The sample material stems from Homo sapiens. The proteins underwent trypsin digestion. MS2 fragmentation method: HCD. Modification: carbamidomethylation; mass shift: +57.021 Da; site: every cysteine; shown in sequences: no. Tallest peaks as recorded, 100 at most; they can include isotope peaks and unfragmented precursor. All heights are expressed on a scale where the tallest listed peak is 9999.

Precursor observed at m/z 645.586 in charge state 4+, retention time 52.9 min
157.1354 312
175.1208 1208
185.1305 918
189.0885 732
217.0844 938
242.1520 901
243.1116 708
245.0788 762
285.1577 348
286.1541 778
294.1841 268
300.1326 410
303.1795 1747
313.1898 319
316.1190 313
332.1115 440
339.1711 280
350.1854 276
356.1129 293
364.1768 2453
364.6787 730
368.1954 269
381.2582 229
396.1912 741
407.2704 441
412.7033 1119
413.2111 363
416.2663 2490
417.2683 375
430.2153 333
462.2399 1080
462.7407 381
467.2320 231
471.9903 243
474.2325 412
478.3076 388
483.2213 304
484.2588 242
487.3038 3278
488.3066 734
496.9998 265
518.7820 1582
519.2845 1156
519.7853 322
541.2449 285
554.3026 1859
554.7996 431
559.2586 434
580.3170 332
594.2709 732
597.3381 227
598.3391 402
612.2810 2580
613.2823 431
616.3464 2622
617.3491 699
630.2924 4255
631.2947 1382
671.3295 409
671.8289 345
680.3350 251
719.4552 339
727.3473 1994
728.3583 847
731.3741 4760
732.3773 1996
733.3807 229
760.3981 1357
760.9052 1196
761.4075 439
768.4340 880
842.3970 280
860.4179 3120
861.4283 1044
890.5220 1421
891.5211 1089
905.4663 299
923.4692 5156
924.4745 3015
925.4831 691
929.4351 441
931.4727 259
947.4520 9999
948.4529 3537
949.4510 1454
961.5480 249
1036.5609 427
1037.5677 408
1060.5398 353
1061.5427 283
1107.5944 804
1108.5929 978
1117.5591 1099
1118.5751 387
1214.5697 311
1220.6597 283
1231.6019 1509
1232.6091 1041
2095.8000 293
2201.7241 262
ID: SPSWTAPPVIALQNGLSEDEALQR (95%)
Chemical formula: C113H179N31O38; Calculated mass: 2578.3027 Da; Source protein: AN1-type zinc finger protein 2B (ZFAND2B, Q8WV99); Protein's organism: Homo sapiens; Residues the ladder does not order: S1-T5, P8-V9
Fragment assignments: 157.1354 internal IA-CO, 175.1208 y1, 185.1305 internal IA, 189.0885 internal SE-CO, 217.0844 internal SE, 242.1520 internal LQ, 243.1116 internal QN, 245.0788 internal ED, 285.1577 internal NGL, 286.1541 y2-NH3, 294.1841 internal PPV, 300.1326 internal QNG, 303.1795 y2, 313.1898 internal ALQ, 316.1190 internal DEA, 332.1115 internal SED, 407.2704 internal PPVI, 416.2663 y3, 417.2683 y3+i, 474.2325 y8²⁺, 478.3076 internal PPVIA, 487.3038 y4, 488.3066 y4+i, 541.2449 b5-H2O, 559.2586 b5, 598.3391 y5-H2O, 612.2810 b6-H2O, 613.2823 b6-H2O+i, 616.3464 y5, 617.3491 y5+i, 630.2924 b6, 631.2947 b6+i, 671.3295 y12-H2O²⁺, 671.8289 y12-H2O²⁺+i, 680.3350 y12²⁺, 727.3473 b7, 731.3741 y6, 732.3773 y6+i, 733.3807 y6+2i, 860.4179 y7, 861.4283 y7+i, 905.4663 b9-H2O, 923.4692 b9, 924.4745 b9+i, 925.4831 b9+2i, 929.4351 y8-H2O, 947.4520 y8, 948.4529 y8+i, 949.4510 y8+2i, 1036.5609 b10, 1037.5677 b10+i, 1060.5398 y9, 1061.5427 y9+i, 1107.5944 b11, 1108.5929 b11+i, 1117.5591 y10, 1214.5697 y11-NH3, 1231.6019 y11, 1232.6091 y11+i